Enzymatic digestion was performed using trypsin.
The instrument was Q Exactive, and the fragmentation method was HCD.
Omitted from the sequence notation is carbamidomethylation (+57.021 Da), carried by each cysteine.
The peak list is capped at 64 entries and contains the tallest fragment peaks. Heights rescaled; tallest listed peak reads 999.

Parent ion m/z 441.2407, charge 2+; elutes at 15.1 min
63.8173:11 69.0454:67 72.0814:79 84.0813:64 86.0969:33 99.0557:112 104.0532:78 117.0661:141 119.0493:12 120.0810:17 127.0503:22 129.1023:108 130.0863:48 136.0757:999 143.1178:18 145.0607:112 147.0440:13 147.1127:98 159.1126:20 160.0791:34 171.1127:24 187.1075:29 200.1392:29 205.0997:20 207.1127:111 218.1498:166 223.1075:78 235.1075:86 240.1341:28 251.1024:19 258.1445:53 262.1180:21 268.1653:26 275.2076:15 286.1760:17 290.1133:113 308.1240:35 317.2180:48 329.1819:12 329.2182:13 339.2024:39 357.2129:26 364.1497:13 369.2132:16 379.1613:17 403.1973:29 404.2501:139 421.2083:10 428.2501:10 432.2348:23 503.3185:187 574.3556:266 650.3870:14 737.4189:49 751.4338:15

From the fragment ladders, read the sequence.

The neutral mass is 880.467 Da for the 2+ precursor at m/z 441.2407.

Series: y; read from: C-terminus; start: water plus a proton (19.018):
y1 147.1127: +128.0949 = K
y2 218.1498: +71.0371 = A
y3 317.2180: +99.0682 = V
y4 404.2501: +87.0321 = S
y5 503.3185: +99.0684 = V
y6 574.3556: +71.0371 = A
y7 737.4189: +163.0633 = Y
MH+ exceeds the last y ion by 144.06, corresponding to perhaps G + S (order unknown)

b series, read from the N-terminus, beginning at a proton (1.007):
b2 145.0607: +144.0534 = perhaps G + S (order unknown)
b3 308.1240: +163.0633 = Y
b4 379.1613: +71.0373 = A

Together the steps give [144.0534]YAVSVAK, with each open stretch written as its mass.

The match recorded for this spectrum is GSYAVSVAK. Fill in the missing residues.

144.0534: GS, 144.053 by calculation
The peptide's calculated mass is 880.465 Da.

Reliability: high, 99%
Peak assignments: 136.0757 = Imm-Y; 574.3556 = y6; 503.3185 = y5; 218.1498 = y2; 117.0661 = a2; 404.2501 = y4; 290.1133 = b3-18; 145.0607 = b2; 207.1127 = internal YA-28; 129.1023 = y1-18; 147.1127 = y1; 235.1075 = internal YA; 72.0814 = Imm-V; 223.1075 = internal SY-28; 84.0813 = Imm-K-17; 258.1445 = internal AVS; 737.4189 = y7; 130.0863 = y1-17; 317.2180 = y3; 308.1240 = b3; 200.1392 = y2-18; 187.1075 = internal VS; 240.1341 = internal AVS-18; 357.2129 = internal AVSV; 268.1653 = internal VSV-18; 171.1127 = internal AV; 432.2348 = precursor-18(2+); 127.0503 = b2-18; 159.1126 = internal VS-28; 251.1024 = internal SY; 143.1178 = internal AV-28; 286.1760 = internal VSV; 379.1613 = b4; 369.2132 = y7(2+); 421.2083 = internal SYAV